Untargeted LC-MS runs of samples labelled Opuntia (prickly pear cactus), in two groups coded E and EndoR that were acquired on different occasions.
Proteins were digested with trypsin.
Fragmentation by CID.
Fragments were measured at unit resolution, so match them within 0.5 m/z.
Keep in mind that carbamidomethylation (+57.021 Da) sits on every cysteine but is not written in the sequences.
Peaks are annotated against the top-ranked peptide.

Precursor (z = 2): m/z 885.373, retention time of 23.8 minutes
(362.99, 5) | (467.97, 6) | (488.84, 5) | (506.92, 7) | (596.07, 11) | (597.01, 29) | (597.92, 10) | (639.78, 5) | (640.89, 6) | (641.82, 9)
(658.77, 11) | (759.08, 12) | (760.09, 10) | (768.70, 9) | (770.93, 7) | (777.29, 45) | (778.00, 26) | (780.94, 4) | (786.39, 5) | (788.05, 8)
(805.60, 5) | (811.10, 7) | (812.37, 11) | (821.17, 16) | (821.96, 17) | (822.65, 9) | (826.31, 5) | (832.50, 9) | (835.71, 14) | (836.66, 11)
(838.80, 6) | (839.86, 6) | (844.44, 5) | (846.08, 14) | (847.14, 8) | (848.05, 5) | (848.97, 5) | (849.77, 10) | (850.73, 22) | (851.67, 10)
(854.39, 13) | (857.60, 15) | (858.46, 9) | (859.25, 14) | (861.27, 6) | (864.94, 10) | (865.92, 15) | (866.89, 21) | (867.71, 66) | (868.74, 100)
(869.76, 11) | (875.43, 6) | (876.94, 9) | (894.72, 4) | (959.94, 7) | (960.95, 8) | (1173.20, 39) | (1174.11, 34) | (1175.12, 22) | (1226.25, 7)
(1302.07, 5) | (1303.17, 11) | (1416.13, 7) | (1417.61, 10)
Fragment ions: 467.97 -> b4 | 596.07 -> y6 | 597.01 -> b5 | 597.92 -> b5 iso1 | 759.08 -> y7 | 777.29 -> y14++ | 778.00 -> b7-NH3 | 1173.20 -> y11 | 1174.11 -> y11 iso1
Peptide: SEHNEPTSEYGSGYGR
Assignment confidence: strong, 90%
Mods: none | Theoretical neutral mass: 1768.7289 Da | Matched intensity: 24% | Observed mass: 1768.731 Da | Order taken from the database: S1-E2, H3-N4, P6-E9, G11-R16